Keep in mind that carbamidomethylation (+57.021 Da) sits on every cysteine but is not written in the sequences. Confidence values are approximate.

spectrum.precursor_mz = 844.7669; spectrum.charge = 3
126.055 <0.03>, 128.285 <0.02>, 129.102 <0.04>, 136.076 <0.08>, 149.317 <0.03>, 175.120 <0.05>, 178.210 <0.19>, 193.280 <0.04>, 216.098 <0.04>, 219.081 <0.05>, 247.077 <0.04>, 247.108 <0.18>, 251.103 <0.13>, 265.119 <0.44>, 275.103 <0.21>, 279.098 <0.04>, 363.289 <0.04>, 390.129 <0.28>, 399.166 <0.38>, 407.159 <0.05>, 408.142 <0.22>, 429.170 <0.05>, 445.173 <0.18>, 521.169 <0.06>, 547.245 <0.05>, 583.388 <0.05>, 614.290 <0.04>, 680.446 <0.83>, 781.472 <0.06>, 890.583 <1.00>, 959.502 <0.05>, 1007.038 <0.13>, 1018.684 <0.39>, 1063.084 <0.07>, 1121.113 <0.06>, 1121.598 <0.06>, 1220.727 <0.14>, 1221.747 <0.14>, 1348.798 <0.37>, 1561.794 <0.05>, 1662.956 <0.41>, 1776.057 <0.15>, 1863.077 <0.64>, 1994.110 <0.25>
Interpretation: EYDMMSLTNVQSDKPIPPVVIR (0.99)
Matched intensity: 76%; Cleavages seen: 12 of 21; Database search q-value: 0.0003; From protein: Dynactin subunit 1 (LOC113492373, A0A7E5VBP3); Residues: 927-948; Order taken from the database: E1-D3, T8-V10, S12-D13, P15-I16, P18-I21
Peak identities: {"y1": 175.120, "y5": 583.388, "y6": 680.446, "y8": 890.583, "y9": 1018.684, "y11": 1220.727, "y12": 1348.798, "y15": 1662.956, "y16": 1776.057, "y17": 1863.077, "y18": 1994.110, "y19²⁺": 1063.084, "b3": 408.142, "b2-H2O": 275.103, "b3-H2O": 390.129, "b4-H2O": 521.169, "a2": 265.119, "int(TN)": 216.098, "int(MS)": 219.081, "int(DM)": 247.077, "int(YD-CO)": 251.103, "int(YD)": 279.098, "imm(Y)": 136.076}

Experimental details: Organisms in this study: Spodoptera frugiperda and Trichoplusia ni. The sample: strain: High Five; material: cells; extract: tryptic peptides, high pH reversed-phase prefractionated; method: MaxQuant Andromeda peak list, HCD FTMS. Digestion enzyme: trypsin. Processing: isotope clusters collapsed and converted to charge 1; other peaks left as measured.